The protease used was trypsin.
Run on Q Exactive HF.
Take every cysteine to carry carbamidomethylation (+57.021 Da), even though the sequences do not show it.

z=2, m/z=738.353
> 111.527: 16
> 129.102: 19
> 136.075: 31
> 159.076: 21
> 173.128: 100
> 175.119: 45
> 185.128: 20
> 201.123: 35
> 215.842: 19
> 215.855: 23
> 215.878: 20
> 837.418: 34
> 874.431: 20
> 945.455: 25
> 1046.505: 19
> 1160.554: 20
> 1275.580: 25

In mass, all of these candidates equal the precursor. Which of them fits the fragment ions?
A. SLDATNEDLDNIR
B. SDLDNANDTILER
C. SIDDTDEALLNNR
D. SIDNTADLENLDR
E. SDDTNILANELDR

D
Matched b and y ions: 5 for A, 2 for B, 4 for C, 7 for D and 1 for E.

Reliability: firm, 99%
Peak annotations: {"175.12": "y1", "874.43": "y7", "945.46": "y8", "1046.51": "y9", "1160.55": "y10", "1275.58": "y11", "201.12": "b2", "173.13": "a2"}